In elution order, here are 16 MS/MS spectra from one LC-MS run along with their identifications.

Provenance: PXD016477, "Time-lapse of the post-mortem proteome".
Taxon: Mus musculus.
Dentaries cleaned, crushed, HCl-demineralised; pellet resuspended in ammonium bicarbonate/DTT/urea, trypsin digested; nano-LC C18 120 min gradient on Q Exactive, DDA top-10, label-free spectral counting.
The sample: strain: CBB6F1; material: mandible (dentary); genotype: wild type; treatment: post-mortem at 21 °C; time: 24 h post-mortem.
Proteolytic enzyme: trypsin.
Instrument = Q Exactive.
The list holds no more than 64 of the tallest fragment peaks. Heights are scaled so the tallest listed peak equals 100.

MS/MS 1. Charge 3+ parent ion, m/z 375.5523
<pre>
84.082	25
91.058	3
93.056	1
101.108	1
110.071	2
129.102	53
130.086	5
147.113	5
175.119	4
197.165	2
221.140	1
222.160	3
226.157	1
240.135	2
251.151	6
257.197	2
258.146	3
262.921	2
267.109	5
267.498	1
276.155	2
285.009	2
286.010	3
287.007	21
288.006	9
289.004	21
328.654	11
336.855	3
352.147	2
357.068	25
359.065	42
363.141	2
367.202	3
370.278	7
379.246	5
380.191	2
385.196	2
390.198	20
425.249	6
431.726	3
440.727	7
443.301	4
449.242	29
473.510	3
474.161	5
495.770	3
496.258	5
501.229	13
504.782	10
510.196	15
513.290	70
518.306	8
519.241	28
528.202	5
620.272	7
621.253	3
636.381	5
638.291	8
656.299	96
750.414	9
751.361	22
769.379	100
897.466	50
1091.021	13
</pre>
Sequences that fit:
#1 VKKIHENEK: 99%
Matched intensity: 65%
Taxon: Mus musculus
Order not fixed by the main ion series: none
Assignments: 147.113: y1, 276.155: y2, 390.198: y3, 519.241: y4, 656.299: y5, 328.654: y5++, 769.379: y6, 385.196: y6++, 449.242: y7++, 513.290: y8++, 425.249: b7++, 129.102: y1-H2O, 130.086: y1-NH3, 258.146: y2-H2O, 501.229: y4-H2O, 638.291: y5-H2O, 440.727: y7-NH3++, 504.782: y8-NH3++, 251.151: int IH, 257.197: int KK, 267.109: int HE, 370.278: int KKI, 379.246: int KIH, 380.191: int IHE, 510.196: int HENE, 84.082: immonium K-NH3, 101.108: immonium K, 110.071: immonium H

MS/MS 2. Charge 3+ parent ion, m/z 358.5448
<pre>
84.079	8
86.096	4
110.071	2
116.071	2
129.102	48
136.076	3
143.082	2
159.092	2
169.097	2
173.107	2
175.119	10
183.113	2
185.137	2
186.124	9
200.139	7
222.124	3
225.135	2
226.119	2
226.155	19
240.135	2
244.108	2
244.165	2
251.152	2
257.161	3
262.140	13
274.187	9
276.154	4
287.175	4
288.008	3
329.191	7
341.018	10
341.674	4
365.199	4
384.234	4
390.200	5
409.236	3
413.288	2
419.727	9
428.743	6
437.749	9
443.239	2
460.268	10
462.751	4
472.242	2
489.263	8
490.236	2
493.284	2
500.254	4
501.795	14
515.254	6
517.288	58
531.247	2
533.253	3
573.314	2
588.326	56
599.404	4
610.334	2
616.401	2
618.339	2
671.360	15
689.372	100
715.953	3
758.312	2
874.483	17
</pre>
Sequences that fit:
#1 AKGKTAGWVR: 99%
Matched intensity: 61%
Taxon: Mus musculus
Order not fixed by the main ion series: none
Assignments: 175.119: y1, 274.187: y2, 460.268: y3, 517.288: y4, 588.326: y5, 689.372: y6, 409.236: y7++, 874.483: y8, 437.749: y8++, 501.795: y9++, 200.139: b2, 257.161: b3, 443.239: y3-NH3, 222.124: y3-NH3++, 671.360: y6-H2O, 428.743: y8-H2O++, 493.284: y9-NH3++, 183.113: b2-NH3, 240.135: b3-NH3, 186.124: int KG, 244.108: int GW, 159.092: immonium W

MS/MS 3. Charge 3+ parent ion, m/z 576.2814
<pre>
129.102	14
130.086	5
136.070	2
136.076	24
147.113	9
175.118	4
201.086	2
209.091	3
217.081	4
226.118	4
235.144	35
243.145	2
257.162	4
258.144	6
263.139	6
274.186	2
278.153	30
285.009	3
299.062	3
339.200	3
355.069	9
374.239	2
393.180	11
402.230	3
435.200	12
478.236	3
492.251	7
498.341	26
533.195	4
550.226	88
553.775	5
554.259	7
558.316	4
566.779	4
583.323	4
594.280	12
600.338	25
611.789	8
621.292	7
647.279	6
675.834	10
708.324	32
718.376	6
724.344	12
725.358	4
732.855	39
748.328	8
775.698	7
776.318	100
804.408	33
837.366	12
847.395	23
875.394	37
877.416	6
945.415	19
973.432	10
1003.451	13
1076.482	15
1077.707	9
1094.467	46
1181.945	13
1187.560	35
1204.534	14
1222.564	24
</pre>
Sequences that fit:
#1 YVNKKEQESEVDMK: 99%
Matched intensity: 36%
Taxon: Mus musculus
Order not fixed by the main ion series: Y1-V2, E6-Q7
Assignments: 147.113: y1, 278.153: y2, 393.180: y3, 492.251: y4, 621.292: y5, 708.324: y6, 837.366: y7, 1094.467: y9, 1222.564: y10, 611.789: y10++, 675.834: y11++, 732.855: y12++, 263.139: b2, 553.775: b9++, 129.102: y1-H2O, 130.086: y1-NH3, 724.344: y12-NH3++, 235.144: a2, 136.076: immonium Y

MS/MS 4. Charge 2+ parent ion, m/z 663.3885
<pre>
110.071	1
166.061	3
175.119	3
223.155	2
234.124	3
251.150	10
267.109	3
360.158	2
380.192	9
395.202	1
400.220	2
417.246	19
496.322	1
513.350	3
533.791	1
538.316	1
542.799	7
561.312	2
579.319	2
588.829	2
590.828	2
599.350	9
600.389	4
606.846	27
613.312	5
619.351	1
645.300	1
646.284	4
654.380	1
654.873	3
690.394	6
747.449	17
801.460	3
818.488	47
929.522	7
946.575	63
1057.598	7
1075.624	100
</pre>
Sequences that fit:
#1 IHEKAFSPLRK: 99%
Matched intensity: 77%
Taxon: Mus musculus
Order not fixed by the main ion series: F6-S7, P8-K11
Assignments: 513.350: y4, 747.449: y6, 818.488: y7, 946.575: y8, 1075.624: y9, 538.316: y9++, 606.846: y10++, 251.150: b2, 380.192: b3, 579.319: b5, 496.322: y4-NH3, 801.460: y7-NH3, 561.312: b5-H2O, 223.155: a2, 654.380: prec-H2O++, 654.873: prec-NH3++, 267.109: int HE, 395.202: int HEK, 110.071: immonium H

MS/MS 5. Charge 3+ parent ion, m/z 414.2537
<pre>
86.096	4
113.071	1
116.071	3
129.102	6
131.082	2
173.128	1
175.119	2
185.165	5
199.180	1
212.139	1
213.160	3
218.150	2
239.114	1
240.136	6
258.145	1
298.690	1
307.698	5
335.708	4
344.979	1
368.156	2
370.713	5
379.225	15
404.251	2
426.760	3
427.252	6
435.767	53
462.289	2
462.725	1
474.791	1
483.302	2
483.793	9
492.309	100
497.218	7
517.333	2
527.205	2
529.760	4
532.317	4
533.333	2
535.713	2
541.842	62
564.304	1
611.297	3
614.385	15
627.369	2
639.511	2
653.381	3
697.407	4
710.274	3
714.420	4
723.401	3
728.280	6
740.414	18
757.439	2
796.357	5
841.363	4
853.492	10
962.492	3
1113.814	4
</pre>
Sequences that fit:
#1 GTVLLSGPRKGR: 99%
Matched intensity: 74%
Taxon: Mus musculus
Order not fixed by the main ion series: G1-T2, G7-G11
Assignments: 175.119: y1, 335.708: y6++, 757.439: y7, 379.225: y7++, 435.767: y8++, 492.309: y9++, 541.842: y10++, 258.145: b3, 653.381: y6-NH3, 740.414: y7-NH3, 370.713: y7-NH3++, 853.492: y8-NH3, 426.760: y8-H2O++, 427.252: y8-NH3++, 483.302: y9-H2O++, 483.793: y9-NH3++, 533.333: y10-NH3++, 240.136: b3-H2O, 131.082: a2, 185.165: int VL-CO, 213.160: int VL, 86.096: immonium L/I

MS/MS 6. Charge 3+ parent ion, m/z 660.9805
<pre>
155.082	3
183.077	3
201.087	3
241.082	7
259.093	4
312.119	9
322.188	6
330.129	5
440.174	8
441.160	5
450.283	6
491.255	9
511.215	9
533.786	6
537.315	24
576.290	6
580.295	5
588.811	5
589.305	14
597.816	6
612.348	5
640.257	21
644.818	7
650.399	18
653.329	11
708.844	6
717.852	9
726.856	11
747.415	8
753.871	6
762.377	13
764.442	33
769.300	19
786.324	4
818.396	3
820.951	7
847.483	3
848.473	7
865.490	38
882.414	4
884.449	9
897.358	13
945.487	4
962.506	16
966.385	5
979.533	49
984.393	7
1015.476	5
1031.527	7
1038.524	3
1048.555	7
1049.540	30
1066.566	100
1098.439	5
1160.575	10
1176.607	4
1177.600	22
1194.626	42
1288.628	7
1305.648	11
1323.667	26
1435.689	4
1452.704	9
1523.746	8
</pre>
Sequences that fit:
#1 QAEEAEEQSNTNLSKFR: 99%
Matched intensity: 86%
Taxon: Mus musculus
Order not fixed by the main ion series: Q1-E4, F16-R17
Assignments: 322.188: y2, 450.283: y3, 537.315: y4, 650.399: y5, 764.442: y6, 865.490: y7, 979.533: y8, 1066.566: y9, 533.786: y9++, 1194.626: y10, 597.816: y10++, 1323.667: y11, 1452.704: y12, 726.856: y12++, 1523.746: y13, 762.377: y13++, 747.415: y6-NH3, 847.483: y7-H2O, 962.506: y8-NH3, 1048.555: y9-H2O, 1049.540: y9-NH3, 1176.607: y10-H2O, 1177.600: y10-NH3, 588.811: y10-H2O++, 589.305: y10-NH3++, 1305.648: y11-H2O, 653.329: y11-H2O++, 1435.689: y12-NH3, 717.852: y12-H2O++, 753.871: y13-NH3++, 882.414: y15-H2O++, 183.077: b2-NH3, 312.119: b3-NH3, 440.174: b4-H2O, 441.160: b4-NH3, 511.215: b5-H2O, 640.257: b6-H2O, 769.300: b7-H2O, 897.358: b8-H2O, 984.393: b9-H2O, 1098.439: b10-H2O, 201.087: int AE, 241.082: int EE-H2O, 259.093: int EE, 330.129: int AEE

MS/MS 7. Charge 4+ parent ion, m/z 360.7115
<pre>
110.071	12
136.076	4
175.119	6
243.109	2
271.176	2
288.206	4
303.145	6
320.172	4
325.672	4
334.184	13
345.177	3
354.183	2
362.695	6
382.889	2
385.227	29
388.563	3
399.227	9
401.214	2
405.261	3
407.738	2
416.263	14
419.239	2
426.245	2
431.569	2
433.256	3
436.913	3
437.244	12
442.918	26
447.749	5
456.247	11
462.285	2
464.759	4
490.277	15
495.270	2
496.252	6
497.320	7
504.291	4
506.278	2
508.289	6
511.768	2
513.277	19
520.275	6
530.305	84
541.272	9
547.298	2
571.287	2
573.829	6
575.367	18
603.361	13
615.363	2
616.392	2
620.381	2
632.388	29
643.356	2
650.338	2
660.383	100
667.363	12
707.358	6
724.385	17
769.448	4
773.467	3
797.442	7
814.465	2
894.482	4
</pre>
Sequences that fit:
#1 LYRLGLGHNQIR: 99%
Matched intensity: 52%
Taxon: Mus musculus
Order not fixed by the main ion series: none
Assignments: 175.119: y1, 288.206: y2, 416.263: y3, 530.305: y4, 667.363: y5, 334.184: y5++, 724.385: y6, 362.695: y6++, 419.239: y7++, 447.749: y8++, 504.291: y9++, 388.563: y10+++, 442.918: y11+++, 433.256: b3, 603.361: b5, 773.467: b7, 271.176: y2-NH3, 513.277: y4-NH3, 650.338: y5-NH3, 325.672: y5-NH3++, 707.358: y6-NH3, 354.183: y6-NH3++, 573.829: y10-NH3++, 405.261: a3, 575.367: a5, 243.109: int NQ, 320.172: int YR, 490.277: int YRLG, 110.071: immonium H, 136.076: immonium Y

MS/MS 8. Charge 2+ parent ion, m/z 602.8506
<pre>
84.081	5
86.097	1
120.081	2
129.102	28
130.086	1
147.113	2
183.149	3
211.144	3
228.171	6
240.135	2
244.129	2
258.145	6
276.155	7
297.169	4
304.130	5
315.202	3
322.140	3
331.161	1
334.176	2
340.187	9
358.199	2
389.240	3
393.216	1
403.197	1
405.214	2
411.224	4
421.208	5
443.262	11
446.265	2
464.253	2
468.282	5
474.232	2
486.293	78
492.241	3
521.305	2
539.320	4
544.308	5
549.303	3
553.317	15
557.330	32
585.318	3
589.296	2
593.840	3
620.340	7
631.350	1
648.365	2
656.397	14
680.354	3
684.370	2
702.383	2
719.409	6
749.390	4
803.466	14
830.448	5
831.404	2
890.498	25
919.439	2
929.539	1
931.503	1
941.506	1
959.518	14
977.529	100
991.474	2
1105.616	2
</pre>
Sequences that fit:
#1 VKSSFVAPLEK: 99%
Matched intensity: 86%
Taxon: Mus musculus
Order not fixed by the main ion series: none
Assignments: 147.113: y1, 276.155: y2, 389.240: y3, 486.293: y4, 557.330: y5, 656.397: y6, 803.466: y7, 890.498: y8, 977.529: y9, 1105.616: y10, 553.317: y10++, 228.171: b2, 315.202: b3, 549.303: b5, 648.365: b6, 719.409: b7, 929.539: b9, 129.102: y1-H2O, 130.086: y1-NH3, 258.145: y2-H2O, 468.282: y4-H2O, 539.320: y5-H2O, 959.518: y9-H2O, 544.308: y10-H2O++, 211.144: b2-NH3, 631.350: b6-NH3, 702.383: b7-NH3, 521.305: a5, 593.840: prec-H2O++, 304.130: int SSF-H2O, 322.140: int SSF, 334.176: int SFV, 340.187: int PLE, 405.214: int SFVA, 411.224: int APLE, 421.208: int SSFV, 84.081: immonium K-NH3, 86.097: immonium L/I, 120.081: immonium F

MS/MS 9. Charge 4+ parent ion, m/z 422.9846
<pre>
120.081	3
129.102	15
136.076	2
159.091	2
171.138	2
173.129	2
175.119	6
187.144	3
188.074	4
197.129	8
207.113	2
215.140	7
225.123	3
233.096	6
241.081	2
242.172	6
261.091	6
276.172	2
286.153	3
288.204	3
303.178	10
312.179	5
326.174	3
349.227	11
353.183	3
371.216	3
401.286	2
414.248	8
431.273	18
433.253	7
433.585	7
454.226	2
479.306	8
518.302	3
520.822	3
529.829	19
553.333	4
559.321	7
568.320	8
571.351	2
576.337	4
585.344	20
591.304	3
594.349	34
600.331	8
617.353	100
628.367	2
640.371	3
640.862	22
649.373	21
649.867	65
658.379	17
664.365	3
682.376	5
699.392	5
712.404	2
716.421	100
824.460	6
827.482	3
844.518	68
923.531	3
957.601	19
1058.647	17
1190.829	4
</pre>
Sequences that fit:
#1 MELQETIKVWKQR: 99%
Matched intensity: 77%
Taxon: Mus musculus
Order not fixed by the main ion series: M1-E2
Assignments: 175.119: y1, 303.178: y2, 431.273: y3, 617.353: y4, 716.421: y5, 844.518: y6, 957.601: y7, 479.306: y7++, 1058.647: y8, 529.829: y8++, 594.349: y9++, 658.379: y10++, 261.091: b2, 286.153: y2-NH3, 414.248: y3-NH3, 600.331: y4-NH3, 699.392: y5-NH3, 827.482: y6-NH3, 520.822: y8-H2O++, 585.344: y9-H2O++, 649.373: y10-H2O++, 649.867: y10-NH3++, 233.096: a2, 187.144: int TI-CO, 197.129: int TI-H2O, 215.140: int TI, 159.091: immonium W

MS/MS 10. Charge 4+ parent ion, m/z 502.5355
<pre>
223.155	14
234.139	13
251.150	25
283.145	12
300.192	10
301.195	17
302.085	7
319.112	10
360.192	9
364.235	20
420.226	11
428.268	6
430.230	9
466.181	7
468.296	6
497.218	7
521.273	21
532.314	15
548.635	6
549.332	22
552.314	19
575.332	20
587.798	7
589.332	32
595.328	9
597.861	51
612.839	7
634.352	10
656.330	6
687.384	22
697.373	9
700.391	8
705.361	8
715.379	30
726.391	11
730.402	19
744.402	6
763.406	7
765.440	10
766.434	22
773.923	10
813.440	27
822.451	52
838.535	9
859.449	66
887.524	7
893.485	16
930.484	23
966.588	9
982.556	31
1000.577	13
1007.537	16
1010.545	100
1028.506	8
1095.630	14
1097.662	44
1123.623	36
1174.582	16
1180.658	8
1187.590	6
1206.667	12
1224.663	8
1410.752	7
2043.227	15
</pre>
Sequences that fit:
#1 IHIPFKGRPTPEITWSK: 99%
Matched intensity: 21%
Taxon: Mus musculus
Order not fixed by the main ion series: I1-H2, K6-P11, W15-K17
Assignments: 420.226: y3, 521.273: y4, 634.352: y5, 763.406: y6, 700.391: y12++, 773.923: y13++, 822.451: y14++, 548.635: y14+++, 251.150: b2, 364.235: b3, 687.384: b12++, 813.440: y14-H2O++, 223.155: a2

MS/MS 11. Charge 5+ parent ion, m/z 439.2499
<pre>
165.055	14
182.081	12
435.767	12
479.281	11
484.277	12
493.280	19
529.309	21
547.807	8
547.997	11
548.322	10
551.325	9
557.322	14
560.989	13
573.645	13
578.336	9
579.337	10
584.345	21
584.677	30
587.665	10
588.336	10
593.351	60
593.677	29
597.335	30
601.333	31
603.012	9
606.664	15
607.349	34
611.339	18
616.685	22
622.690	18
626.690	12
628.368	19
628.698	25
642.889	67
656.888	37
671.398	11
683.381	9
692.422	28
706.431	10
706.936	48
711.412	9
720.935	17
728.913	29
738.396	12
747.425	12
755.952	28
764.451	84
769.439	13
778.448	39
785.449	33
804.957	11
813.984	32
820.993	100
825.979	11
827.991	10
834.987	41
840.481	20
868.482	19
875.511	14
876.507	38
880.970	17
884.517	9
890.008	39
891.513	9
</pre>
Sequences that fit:
#1 RRTGIGSGLSLSGIVHPELSR: 90%
Matched intensity: 21%
Taxon: Mus musculus
Order not fixed by the main ion series: R1-T3, G4-I5, G6-G8, L9-S10, G13-V15, P17-E18, L19-R21
Assignments: 601.333: y5, 738.396: y6, 547.807: y10++, 804.957: y16++, 890.008: y18++, 593.677: y18+++, 785.449: b8, 493.280: b10++, 593.351: b12++, 606.664: b18+++, 880.970: y18-H2O++, 484.277: b10-H2O++, 584.345: b12-H2O++

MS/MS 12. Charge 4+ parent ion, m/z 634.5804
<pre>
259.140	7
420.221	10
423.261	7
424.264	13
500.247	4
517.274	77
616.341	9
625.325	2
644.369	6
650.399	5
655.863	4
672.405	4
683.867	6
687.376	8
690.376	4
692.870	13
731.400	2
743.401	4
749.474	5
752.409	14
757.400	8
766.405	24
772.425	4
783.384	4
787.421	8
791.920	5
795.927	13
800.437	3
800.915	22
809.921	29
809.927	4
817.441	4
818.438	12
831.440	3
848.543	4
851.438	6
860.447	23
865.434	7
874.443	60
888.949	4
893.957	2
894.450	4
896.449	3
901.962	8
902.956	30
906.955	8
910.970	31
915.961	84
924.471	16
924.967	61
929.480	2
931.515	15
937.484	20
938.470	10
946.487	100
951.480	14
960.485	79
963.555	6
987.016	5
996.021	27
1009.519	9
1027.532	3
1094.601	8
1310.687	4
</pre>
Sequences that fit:
#1 EEGGFRVRLPSVGFSETAVPGSTR: 90%
Matched intensity: 53%
Taxon: Mus musculus
Order not fixed by the main ion series: E1-G13, G21-R24
Assignments: 420.221: y4, 517.274: y5, 259.140: y5++, 616.341: y6, 687.376: y7, 692.870: b13++, 766.405: b14++, 809.921: b15++, 874.443: b16++, 924.967: b17++, 960.485: b18++, 500.247: y5-NH3, 1027.532: b9-NH3, 1310.687: b12-NH3, 683.867: b13-H2O++, 757.400: b14-H2O++, 800.915: b15-H2O++, 865.434: b16-H2O++, 915.961: b17-H2O++, 951.480: b18-H2O++

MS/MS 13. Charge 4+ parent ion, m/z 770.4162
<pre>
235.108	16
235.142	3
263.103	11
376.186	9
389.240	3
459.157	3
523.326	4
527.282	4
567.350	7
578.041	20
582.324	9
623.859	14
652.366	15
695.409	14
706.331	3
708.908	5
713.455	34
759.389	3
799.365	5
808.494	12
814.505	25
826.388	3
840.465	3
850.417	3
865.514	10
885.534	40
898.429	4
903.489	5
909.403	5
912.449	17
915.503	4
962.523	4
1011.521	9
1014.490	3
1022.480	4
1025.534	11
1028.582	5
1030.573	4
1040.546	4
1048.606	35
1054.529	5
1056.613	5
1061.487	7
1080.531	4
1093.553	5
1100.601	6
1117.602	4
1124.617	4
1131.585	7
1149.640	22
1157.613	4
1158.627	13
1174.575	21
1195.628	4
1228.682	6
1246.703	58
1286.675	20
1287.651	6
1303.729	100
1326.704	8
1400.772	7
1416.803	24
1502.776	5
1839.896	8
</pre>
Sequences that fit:
#1 DFIYVSQDPKDQLLLGPTYATPKVLEK: 90%
Matched intensity: 61%
Taxon: Mus musculus
Order not fixed by the main ion series: D1-F2, Y4-L14, P22-V24, L25-K27
Assignments: 389.240: y3, 713.455: y6, 814.505: y7, 885.534: y8, 1048.606: y9, 1149.640: y10, 1246.703: y11, 623.859: y11++, 1303.729: y12, 652.366: y12++, 1416.803: y13, 708.908: y13++, 263.103: b2, 376.186: b3, 1228.682: y11-H2O, 1287.651: b23-NH3++, 235.108: a2, 567.350: int PKVLE, 582.324: int PKDQL, 695.409: int PKDQLL

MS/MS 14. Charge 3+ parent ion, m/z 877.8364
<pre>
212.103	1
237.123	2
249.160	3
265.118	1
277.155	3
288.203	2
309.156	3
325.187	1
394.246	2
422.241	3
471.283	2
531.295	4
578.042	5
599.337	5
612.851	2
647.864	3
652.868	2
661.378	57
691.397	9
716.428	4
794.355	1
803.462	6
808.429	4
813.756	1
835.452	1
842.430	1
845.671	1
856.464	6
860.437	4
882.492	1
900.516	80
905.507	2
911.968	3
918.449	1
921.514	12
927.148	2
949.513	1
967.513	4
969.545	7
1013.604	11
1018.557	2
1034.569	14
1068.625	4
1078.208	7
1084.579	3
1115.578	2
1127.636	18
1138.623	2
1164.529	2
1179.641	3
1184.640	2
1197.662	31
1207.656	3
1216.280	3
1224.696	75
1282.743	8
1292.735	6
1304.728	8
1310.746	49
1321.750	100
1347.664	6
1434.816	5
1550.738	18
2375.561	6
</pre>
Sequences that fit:
#1 LYISKNHLVEIPPNLPSSLVELR: 99%
Matched intensity: 76%
Taxon: Mus musculus
Order not fixed by the main ion series: L1-Y2, I3-H7, S18-E21, L22-R23
Assignments: 288.203: y2, 716.428: y6, 803.462: y7, 900.516: y8, 1013.604: y9, 1127.636: y10, 1224.696: y11, 612.851: y11++, 1321.750: y12, 661.378: y12++, 277.155: b2, 856.464: b7, 969.545: b8, 1068.625: b9, 1197.662: b10, 599.337: b10++, 1310.746: b11, 1304.728: y12-NH3, 652.868: y12-NH3++, 1292.735: b11-H2O, 249.160: a2, 212.103: int PN, 309.156: int PPN, 325.187: int PNL, 422.241: int IPPN

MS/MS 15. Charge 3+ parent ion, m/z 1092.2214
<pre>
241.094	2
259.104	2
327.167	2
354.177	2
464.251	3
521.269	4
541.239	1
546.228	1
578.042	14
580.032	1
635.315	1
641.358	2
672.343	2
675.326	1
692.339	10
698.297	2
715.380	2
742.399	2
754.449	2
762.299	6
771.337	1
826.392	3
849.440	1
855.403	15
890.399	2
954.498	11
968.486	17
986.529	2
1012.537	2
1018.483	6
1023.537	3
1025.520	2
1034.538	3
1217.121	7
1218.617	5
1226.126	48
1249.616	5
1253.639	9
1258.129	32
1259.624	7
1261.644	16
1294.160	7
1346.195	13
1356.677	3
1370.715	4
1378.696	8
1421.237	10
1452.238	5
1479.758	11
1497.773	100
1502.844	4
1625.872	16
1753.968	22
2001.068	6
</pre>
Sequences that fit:
#1 GNSIFGLAPM[Oxidation]VSDTDKKPFTAILYGNGPGYK: 90%
Matched intensity: 65%
Order not fixed by the main ion series: G1-S3, G6-A8, P9-D15, P18-I22, P28-K31
Assignments: 464.251: y4, 521.269: y5, 635.315: y6, 692.339: y7, 855.403: y8, 968.486: y9, 1497.773: y14, 1625.872: y15, 1753.968: y16, 1258.129: y23++, 1378.696: y26++, 1452.238: y27++, 259.104: b3, 1479.758: y14-H2O, 1226.126: y23-CH4SO++, 1249.616: y23-NH3++, 241.094: b3-H2O, 354.177: b4-H2O, 672.343: b7-NH3

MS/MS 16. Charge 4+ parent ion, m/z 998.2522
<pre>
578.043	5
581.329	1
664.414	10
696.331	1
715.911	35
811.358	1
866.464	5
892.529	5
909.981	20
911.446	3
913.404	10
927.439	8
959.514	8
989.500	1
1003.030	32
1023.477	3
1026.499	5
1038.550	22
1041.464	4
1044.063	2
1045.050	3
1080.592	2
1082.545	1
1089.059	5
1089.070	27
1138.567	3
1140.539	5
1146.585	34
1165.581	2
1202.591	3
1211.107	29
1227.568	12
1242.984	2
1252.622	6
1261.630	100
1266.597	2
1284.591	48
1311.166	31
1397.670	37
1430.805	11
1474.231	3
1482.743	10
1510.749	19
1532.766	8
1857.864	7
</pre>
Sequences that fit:
#1 TEIDGPTNVVTNQVTEDTASVSWDPVRADIDKYVVR: 90%
Matched intensity: 67%
Taxon: Mus musculus
Order not fixed by the main ion series: T1-V9, T11-Q13, W23-D24, P25-D29, I30-D31, K32-R36
Assignments: 664.414: y5, 892.529: y7, 1430.805: y12, 715.911: y12++, 866.464: y14++, 909.981: y15++, 959.514: y16++, 1003.030: y17++, 1038.550: y18++, 1089.070: y19++, 1146.585: y20++, 1211.107: y21++, 1261.630: y22++, 1311.166: y23++, 1482.743: y26++, 927.439: b9, 1202.591: y21-NH3++, 1252.622: y22-H2O++, 1474.231: y26-NH3++